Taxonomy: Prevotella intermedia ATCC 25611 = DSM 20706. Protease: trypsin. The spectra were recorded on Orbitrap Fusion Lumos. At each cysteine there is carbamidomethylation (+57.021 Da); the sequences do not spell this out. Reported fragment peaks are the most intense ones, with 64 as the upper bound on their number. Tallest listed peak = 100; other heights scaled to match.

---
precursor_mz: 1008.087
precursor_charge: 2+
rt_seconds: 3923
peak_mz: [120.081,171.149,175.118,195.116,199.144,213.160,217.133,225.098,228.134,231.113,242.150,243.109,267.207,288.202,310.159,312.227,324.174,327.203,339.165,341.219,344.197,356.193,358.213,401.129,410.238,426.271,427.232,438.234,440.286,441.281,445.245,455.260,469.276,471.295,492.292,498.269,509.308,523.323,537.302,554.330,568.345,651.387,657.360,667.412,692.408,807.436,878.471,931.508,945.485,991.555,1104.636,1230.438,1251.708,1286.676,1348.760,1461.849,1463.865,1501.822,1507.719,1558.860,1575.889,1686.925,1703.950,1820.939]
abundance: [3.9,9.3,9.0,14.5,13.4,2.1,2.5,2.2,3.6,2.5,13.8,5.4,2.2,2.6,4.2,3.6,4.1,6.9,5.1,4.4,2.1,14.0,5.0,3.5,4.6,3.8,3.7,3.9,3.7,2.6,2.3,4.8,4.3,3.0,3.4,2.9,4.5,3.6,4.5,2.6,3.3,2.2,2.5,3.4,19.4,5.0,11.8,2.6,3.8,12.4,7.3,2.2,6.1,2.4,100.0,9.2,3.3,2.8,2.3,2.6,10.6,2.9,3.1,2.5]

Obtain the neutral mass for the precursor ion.
By the relation M = (m/z − 1.00728) × 2, M is 2014.159 Da.

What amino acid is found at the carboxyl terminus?
The residue is arginine (R).

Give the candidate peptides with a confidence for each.
VVLQNLPFLLADTVGFIR, almost certain, 99%

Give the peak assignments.
120.081 is imm. F | 171.149 is a2 | 175.118 is y1 | 199.144 is b2 | 213.160 is internal VL | 228.134 is internal NL | 242.150 is internal LQ | 243.109 is internal QN | 288.202 is y2 | 312.227 is b3 | 341.219 is internal VLQ | 356.193 is internal LQN | 358.213 is internal LPF | 440.286 is b4 | 455.260 is internal VLQN | 469.276 is internal LQNL | 471.295 is internal LPFL | 492.292 is y4 | 537.302 is b5-NH3 | 554.330 is b5 | 657.360 is internal PFLLAD | 667.412 is b6 | 692.408 is y6 | 807.436 is y7 | 878.471 is y8 | 991.555 is y9 | 1104.636 is y10 | 1251.708 is y11 | 1348.760 is y12 | 1461.849 is y13 | 1558.860 is y14-NH3 | 1575.889 is y14 | 1686.925 is y15-NH3 | 1703.950 is y15

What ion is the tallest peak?
At m/z 1348.760 the ion is y12, which denotes the last 12 residues (PFLLADTVGFIR), charge 1+.

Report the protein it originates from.
GTPase HflX (hflX, A0A2M8MAG7), residues 257 to 274.

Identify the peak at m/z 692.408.
For m/z 692.408, the assignment is y6: the last 6 residues (TVGFIR), charge 1+.

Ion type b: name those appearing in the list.
b2, b3, b4, b5 and b6.